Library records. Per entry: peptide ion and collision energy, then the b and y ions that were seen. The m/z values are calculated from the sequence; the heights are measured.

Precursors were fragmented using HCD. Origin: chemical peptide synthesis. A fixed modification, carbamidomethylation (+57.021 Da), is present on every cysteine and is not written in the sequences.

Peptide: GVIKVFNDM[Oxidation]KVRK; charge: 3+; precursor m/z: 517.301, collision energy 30
147.113:11 = y1 | 157.097:16 = b2 | 270.181:11 = b3 |
303.214:5 = y2 | 339.210:53 = y5++ | 396.723:5 = y6++ |
402.282:16 = y3 | 453.745:5 = y7++ | 497.345:16 = b5 |
527.279:32 = y8++ | 530.377:16 = y4 | 576.813:79 = y9++ |
640.861:100 = y10++ | 644.413:5 = b6 | 697.403:68 = y11++ |
873.483:16 = b8

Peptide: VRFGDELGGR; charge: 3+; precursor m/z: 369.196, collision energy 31
145.085:1 = y3++ | 175.119:43 = y1 | 201.627:1 = y4++ |
232.140:5 = y2 | 256.177:7 = b2 | 289.162:100 = y3 |
402.246:24 = y4 | 403.245:7 = b3 | 460.267:7 = b4 |
531.289:3 = y5 | 575.294:60 = b5 | 704.336:37 = b6

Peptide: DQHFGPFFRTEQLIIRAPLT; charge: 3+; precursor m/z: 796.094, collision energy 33
120.066:4 = y1 | 233.150:2 = y2 | 244.093:6 = b2 |
330.202:3 = y3 | 381.152:34 = b3 | 401.239:2 = y4 |
528.220:11 = b4 | 557.341:3 = y5 | 585.242:4 = b5 |
670.425:5 = y6 | 705.925:2 = y12++ | 783.509:4 = y7 |
802.386:2 = b13++ | 852.993:3 = y14++ | 896.593:3 = y8 |
901.520:29 = y15++ | 930.031:100 = y16++ | 1003.565:77 = y17++ |
1024.651:4 = y9 | 1072.094:15 = y18++ | 1077.566:2 = b18++ |
1254.742:2 = y11

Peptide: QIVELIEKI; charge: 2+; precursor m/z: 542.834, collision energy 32
132.102:45 = y1 | 242.150:34 = b2 | 260.197:79 = y2 |
341.218:18 = b3 | 389.239:56 = y3 | 477.287:40 = b8++ |
502.324:46 = y4 | 615.408:68 = y5 | 744.450:69 = y6 |
843.519:100 = y7